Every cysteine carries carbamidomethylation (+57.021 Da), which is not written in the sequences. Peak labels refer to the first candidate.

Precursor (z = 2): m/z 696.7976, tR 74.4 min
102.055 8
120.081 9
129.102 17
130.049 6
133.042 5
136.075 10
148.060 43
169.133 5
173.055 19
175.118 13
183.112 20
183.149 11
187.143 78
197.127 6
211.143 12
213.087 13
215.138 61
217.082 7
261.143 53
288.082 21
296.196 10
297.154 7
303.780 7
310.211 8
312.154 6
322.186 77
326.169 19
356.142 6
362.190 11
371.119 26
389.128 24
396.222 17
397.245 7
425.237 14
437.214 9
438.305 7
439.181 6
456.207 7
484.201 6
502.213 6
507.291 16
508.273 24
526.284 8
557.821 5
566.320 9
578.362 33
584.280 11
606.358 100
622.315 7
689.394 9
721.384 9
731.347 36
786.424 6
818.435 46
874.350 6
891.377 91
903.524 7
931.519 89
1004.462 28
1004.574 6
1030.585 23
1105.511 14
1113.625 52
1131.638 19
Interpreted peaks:
175.118,y1 +R
322.186,y2 +F
437.214,y3 +D
584.280,y4 +F
731.347,y5 +F
891.377,y6 +C
1004.462,y7 +L
1105.511,y8 +T
173.055,b2 +DG
288.082,b3 +D
389.128,b4 +T
502.213,b5 +L
874.350,y6-NH3
371.119,b4-H2O
484.201,b5-H2O
120.081,imm. F
133.042,imm. C(cam)
Top hit: DGDTLCFFDFR (near certain)
Calculated mass: 1391.5816 Da
Precursor mass error: -0.7 ppm
Explained intensity: 30%
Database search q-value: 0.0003
Source protein: 2,3-bisphosphoglycerate-independent phosphoglycerate mutase (LOC116302246, A0A6P8IKM3)
Termini: one end was not made by the enzyme

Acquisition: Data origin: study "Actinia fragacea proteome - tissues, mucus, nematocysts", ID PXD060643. Taxonomy: Actinia fragacea. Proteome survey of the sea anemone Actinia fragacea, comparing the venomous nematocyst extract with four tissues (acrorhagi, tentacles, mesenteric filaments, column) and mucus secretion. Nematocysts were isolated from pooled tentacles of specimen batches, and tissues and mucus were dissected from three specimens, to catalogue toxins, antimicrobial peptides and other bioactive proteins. The sample was digested using trypsin. Fragment spectra were generated by HCD and measured on Q Exactive HF.